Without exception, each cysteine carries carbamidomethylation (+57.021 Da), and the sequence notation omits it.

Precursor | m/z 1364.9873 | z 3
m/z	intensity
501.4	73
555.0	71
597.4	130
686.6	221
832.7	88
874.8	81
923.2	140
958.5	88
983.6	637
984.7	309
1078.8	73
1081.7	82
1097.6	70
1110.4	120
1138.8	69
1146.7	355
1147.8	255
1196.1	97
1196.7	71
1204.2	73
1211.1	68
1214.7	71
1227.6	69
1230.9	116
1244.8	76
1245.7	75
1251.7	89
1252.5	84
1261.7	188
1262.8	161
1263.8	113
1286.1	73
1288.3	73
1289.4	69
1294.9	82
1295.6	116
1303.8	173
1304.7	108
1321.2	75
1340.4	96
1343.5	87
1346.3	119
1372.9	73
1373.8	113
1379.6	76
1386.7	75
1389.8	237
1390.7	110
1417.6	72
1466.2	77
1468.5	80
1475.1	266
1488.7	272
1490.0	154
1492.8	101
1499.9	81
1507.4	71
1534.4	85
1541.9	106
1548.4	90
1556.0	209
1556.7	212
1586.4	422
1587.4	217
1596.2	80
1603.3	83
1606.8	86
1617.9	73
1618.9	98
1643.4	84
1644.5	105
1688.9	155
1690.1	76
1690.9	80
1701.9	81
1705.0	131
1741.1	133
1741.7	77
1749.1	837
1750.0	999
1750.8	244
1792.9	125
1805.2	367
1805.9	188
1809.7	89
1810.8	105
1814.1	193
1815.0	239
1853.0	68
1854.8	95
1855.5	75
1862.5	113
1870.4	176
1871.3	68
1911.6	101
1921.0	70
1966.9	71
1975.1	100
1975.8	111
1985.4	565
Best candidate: LAGILEPNDGTCHLNGEGYYTEAEVQDYPSIGQIIQK
Certainty: highly likely
Competing matches: none found
Calculated monoisotopic mass: 4091.9422 Da
Precursor error: -0.5 ppm
Bonds covered: 13 of 36
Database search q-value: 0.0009
Precursor neutral mass: 4091.940 Da
Residues whose order the peaks leave open: L1-E6, P7-N8, D9-T11, C12-T21, P29-I31, G32-Q33, I34-K37
Assigned peaks: 501.4 is y4 | 597.4 is b6 | 686.6 is y6 | 983.6 is y9 | 984.7 is y9 M+1 | 1081.7 is b11 | 1138.8 is b21(2+) | 1146.7 is y10 | 1147.8 is y10 M+1 | 1261.7 is y11 | 1262.8 is y11 M+1 | 1389.8 is y12 | 1390.7 is y12 M+1 | 1488.7 is y13 | 1548.4 is y27-H2O(2+) | 1556.0 is b28(2+) | 1617.9 is y14 | 1643.4 is y29(2+) | 1688.9 is y15 | 1690.1 is y15 M+1 | 1749.1 is y31(2+)

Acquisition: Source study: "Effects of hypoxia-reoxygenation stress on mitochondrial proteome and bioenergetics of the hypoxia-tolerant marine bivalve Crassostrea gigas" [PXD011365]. Sample origin: Magallana gigas. Enzymatic digestion was performed using trypsin. Fragment masses are of low resolution, good to about 0.5 m/z.